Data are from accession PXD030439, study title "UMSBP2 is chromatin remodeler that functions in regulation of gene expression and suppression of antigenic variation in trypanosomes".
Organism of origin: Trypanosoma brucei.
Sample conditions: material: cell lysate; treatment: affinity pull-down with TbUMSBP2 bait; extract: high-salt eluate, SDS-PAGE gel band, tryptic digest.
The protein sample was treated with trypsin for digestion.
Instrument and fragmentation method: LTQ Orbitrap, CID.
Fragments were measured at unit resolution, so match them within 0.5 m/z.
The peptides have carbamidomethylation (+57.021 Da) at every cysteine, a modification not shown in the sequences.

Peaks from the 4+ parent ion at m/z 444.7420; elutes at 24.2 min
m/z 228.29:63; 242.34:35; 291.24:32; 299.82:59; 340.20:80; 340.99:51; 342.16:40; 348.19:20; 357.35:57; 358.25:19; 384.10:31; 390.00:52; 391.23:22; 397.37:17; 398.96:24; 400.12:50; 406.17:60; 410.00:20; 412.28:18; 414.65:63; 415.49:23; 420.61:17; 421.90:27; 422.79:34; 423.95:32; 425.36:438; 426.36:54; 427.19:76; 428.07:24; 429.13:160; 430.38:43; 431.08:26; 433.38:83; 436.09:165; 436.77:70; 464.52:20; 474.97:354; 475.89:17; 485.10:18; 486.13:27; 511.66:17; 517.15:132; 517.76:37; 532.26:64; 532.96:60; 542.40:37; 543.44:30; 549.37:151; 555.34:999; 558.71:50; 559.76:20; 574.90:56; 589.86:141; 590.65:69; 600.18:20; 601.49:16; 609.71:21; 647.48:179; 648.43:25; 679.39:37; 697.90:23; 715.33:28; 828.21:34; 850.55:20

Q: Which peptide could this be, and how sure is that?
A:
* LNRVDDDVAVHIANPK 0.99

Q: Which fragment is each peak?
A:
- 384.10: b3
- 425.36: y8(2+)
- 429.13: y4
- 474.97: y9(2+)
- 517.15: y14(3+)
- 532.26: y10(2+)
- 542.40: y5
- 549.37: b10(2+)
- 555.34: y15(3+)
- 589.86: y11(2+)
- 647.48: y12(2+)
- 679.39: y6

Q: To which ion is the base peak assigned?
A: The ion observed at m/z 555.34 is y15(3+). It represents the last 15 residues (NRVDDDVAVHIANPK), charge 3+.

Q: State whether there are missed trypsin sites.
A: Yes, 1; the enzyme did not cut after R3.

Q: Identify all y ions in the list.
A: y4, y5, y6, y8, y9, y10, y11, y12, y14 and y15.